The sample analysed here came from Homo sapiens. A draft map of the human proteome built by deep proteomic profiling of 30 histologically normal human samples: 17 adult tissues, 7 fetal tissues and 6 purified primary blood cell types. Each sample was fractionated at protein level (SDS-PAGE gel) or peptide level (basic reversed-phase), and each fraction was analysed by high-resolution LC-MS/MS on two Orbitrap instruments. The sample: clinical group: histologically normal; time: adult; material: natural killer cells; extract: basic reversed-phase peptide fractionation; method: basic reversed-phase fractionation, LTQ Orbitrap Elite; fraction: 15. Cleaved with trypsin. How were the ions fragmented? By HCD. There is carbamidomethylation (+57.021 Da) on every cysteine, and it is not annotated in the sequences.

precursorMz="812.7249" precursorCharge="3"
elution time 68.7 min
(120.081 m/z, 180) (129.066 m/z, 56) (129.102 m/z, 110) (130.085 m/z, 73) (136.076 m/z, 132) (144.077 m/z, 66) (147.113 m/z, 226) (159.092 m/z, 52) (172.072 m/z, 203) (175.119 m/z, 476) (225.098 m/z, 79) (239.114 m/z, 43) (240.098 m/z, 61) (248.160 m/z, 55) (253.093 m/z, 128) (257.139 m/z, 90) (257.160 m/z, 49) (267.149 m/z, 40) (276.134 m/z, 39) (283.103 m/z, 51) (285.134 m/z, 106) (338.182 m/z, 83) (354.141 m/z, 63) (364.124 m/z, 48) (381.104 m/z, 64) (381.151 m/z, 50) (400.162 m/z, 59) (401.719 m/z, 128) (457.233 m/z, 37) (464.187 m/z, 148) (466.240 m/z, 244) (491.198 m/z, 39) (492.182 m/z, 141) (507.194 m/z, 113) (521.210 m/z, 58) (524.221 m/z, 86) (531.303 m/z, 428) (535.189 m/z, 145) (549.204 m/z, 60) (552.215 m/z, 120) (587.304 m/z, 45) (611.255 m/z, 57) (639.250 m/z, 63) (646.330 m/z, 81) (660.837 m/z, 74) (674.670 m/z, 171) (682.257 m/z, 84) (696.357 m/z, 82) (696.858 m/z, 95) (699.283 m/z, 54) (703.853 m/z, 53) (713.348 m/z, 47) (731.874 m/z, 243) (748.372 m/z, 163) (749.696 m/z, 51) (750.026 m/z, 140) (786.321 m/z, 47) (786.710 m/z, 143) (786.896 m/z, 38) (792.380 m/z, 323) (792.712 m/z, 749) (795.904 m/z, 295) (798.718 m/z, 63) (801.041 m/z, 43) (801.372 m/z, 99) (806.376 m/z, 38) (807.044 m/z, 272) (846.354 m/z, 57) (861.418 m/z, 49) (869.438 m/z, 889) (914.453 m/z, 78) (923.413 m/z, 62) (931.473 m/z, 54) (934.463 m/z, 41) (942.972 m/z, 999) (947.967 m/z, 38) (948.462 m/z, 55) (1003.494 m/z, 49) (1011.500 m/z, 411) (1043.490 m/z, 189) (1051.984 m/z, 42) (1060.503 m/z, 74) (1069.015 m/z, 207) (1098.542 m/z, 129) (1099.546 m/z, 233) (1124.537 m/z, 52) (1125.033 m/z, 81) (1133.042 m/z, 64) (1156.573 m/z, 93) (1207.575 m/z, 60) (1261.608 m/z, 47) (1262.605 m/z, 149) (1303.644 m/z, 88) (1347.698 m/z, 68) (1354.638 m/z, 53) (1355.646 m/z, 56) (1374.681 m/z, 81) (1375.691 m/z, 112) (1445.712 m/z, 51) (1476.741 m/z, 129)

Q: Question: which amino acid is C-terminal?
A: R = arginine.

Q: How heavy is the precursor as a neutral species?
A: Take the m/z, subtract 1.00728, multiply what remains by 3, and you get 2435.153 Da.

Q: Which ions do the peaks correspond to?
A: 120.08 (imm F); 144.08 (a1); 159.09 (imm W); 172.07 (b1); 175.12 (y1); 225.10 (int DH-CO); 253.09 (int DH); 257.14 (int HF-CO); 257.16 (y2-NH3); 276.13 (int FQ); 283.10 (b2-NH3); 285.13 (int HF); 381.15 (int QDH); 400.16 (int DHF); 401.72 (y6(2+)); 457.23 (y7-H2O(2+)); 466.24 (y7(2+)); 524.22 (a4); 531.30 (y4); 535.19 (b4-NH3); 552.22 (b4); 587.30 (y9(2+)); 646.33 (y5); 660.84 (y10(2+)); 674.67 (y16(3+)); 682.26 (b5-NH3); 696.36 (y11(2+)); 696.86 (y11(2+)+i); 699.28 (b5); 731.87 (y12(2+)); 786.90 (y13-H2O(2+)); 795.90 (y13(2+)); 807.04 (precursor-NH3(3+)); 846.35 (b6); 869.44 (y14(2+)); 914.45 (y7-NH3); 931.47 (y7); 934.46 (y15-NH3(2+)); 942.97 (y15(2+)); 1011.50 (y16(2+)); 1043.49 (y8-NH3); 1069.02 (y17(2+)); 1124.54 (y18-NH3(2+)); 1125.03 (y18-NH3(2+)+i); 1133.04 (y18(2+)); 1156.57 (y9-NH3); 1303.64 (y10-NH3); 1374.68 (y11-NH3); 1375.69 (y11-NH3+i); 1445.71 (y12-NH3)

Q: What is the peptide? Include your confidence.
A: [+43.0058]-QQDHFFQAAFLEERDAWVR
Reliability: 0.99